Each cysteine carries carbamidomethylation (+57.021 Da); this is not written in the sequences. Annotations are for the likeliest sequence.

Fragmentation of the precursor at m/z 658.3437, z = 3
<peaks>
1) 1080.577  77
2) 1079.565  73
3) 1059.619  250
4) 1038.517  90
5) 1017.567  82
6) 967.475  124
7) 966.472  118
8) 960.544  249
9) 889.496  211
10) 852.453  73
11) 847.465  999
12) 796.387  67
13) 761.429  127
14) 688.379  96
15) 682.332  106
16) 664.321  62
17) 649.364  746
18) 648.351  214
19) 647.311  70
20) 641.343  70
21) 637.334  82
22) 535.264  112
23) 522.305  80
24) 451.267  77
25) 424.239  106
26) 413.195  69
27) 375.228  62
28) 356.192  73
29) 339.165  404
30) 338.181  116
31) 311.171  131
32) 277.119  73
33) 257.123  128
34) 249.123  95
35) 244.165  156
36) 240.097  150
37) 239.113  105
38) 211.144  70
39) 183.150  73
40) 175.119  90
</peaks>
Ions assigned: y1 (175.12), y3 (375.23), y4 (535.26), y5 (648.35), y6 (761.43), y7 (889.50), y8 (1017.57)
Leading candidate: AAADLGTEAGVQQLLCTVR (confidence 90%)
Modified residues: only the fixed ones
Chemical formula: C82H141N25O29S
Calculated mass: 1972.0048 Da
Mass error: +2.3 ppm
Measured neutral mass: 1972.009 Da
Order taken from the database: A1-V11, T17-V18
Likely also present: QQVLPLDSIFR (2+), giving b2 (257.12), b3 (356.19), y4 (522.31), y5 (637.33), y7 (847.47), y9 (1059.62)

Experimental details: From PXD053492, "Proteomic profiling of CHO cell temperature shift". The sample comes from Cricetulus griseus. Enzyme used for proteolysis: trypsin. Spectra from Orbitrap Eclipse, fragmentation method HCD.